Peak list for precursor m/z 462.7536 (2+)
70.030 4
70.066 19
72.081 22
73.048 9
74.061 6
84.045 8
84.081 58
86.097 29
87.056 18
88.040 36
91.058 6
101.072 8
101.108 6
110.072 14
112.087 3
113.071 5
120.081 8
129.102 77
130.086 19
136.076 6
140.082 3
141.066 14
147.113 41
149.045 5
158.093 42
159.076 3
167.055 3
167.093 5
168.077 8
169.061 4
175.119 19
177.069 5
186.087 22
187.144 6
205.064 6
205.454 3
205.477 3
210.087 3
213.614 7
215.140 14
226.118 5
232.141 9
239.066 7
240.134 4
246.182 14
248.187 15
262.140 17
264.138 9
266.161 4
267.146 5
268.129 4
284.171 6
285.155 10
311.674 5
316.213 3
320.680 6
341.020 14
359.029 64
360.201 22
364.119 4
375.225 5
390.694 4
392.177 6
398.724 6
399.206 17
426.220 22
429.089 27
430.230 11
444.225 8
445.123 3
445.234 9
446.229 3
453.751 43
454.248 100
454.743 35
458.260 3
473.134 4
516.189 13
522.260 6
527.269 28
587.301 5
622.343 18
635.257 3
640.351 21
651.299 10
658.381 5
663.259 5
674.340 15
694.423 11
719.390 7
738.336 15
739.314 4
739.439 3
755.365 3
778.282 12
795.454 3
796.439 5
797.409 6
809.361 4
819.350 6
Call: QGVLTH[+57.0215]GR [0.90]
Formula: C38H65N15O12 | Intensity explained: 28% | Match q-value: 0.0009 | Protein's organism: Homo sapiens | Order taken from the database: none
Peak assignments: 72.081 = immonium V; 74.061 = immonium T; 84.045 = immonium Q-NH3; 86.097 = immonium L/I; 101.072 = a1; 110.072 = immonium H; 112.087 = immonium R-NH3; 158.093 = a2; 168.077 = b2-H2O; 169.061 = b2-NH3; 175.119 = y1; 186.087 = b2; 232.141 = y2; 264.138 = y4(2+); 267.146 = b3-H2O; 268.129 = b3-NH3; 285.155 = b3; 311.674 = y5-H2O(2+); 320.680 = y5(2+); 398.724 = y7(2+); 426.220 = y3; 453.751 = precursor-H2O(2+); 527.269 = y4; 622.343 = y5-H2O; 640.351 = y5; 796.439 = y7

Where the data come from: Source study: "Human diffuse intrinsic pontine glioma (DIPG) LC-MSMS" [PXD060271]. The specimen is from Homo sapiens. Sample conditions: material: cells; extract: anti-Flag immunoprecipitation. Enzymatic digestion was performed using trypsin. Fragment spectra were generated by HCD and measured on Q Exactive HF.